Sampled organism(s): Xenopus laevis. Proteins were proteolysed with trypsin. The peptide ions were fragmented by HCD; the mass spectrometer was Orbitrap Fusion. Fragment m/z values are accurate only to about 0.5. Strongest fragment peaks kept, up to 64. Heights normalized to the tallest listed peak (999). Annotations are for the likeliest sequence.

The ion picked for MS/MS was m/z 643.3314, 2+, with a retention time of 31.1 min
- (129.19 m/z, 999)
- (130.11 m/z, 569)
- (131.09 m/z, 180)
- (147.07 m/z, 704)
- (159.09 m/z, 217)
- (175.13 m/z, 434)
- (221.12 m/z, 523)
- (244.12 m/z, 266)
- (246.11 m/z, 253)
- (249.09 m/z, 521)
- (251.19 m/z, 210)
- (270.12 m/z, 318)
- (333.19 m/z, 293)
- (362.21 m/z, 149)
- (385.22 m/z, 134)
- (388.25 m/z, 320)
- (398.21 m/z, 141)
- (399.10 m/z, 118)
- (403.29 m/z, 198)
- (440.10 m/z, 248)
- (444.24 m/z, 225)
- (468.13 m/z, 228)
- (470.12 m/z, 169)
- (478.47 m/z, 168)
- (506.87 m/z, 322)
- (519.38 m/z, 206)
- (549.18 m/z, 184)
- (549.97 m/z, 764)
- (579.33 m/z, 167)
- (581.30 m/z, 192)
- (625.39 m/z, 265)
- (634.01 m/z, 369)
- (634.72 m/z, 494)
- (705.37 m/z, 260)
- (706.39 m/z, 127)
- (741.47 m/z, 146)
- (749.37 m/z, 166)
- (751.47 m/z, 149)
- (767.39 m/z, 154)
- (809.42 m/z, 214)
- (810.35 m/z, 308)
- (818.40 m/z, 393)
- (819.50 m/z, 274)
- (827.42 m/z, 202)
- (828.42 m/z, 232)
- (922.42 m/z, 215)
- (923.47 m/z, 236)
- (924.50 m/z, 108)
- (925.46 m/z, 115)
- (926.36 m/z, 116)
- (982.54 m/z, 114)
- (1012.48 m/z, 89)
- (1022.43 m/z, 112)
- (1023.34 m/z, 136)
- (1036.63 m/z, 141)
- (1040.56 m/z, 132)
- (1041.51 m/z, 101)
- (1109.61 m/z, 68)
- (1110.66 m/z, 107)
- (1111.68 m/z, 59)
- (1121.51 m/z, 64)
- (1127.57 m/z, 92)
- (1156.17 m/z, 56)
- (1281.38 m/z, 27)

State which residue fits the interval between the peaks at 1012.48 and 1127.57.
Gap of 115.09 observed, consistent with residue mass 115.03 for aspartate (D).

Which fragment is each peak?
147.07	y1
246.11	y2 or a3
333.19	y3
440.10	a5
468.13	b5
478.47	y8++
506.87	y9++
519.38	y4
581.30	b6
634.72	prec-H2O++
705.37	y6
706.39	y6 iso1
749.37	b8-H2O
767.39	b8
818.40	y7
1012.48	y9
1022.43	b10-H2O
1040.56	b10
1041.51	b10 iso1
1109.61	y10-H2O
1121.51	b11-H2O
1127.57	y10

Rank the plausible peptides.
GTDGHLSVWSVK, 99%

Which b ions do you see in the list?
b5, b6, b8 and b10.

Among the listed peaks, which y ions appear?
y1, y3, y4, y6, y7, y8, y9 and y10.

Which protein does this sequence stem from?
Protein phosphatase 1A (XELAEV_18039805mg, A0A974C8C7), residues 220 to 231 (shared; other genes: 4).

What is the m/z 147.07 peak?
The peak at m/z 147.07 comes from y1, that is, the last residue (K), charge 1+.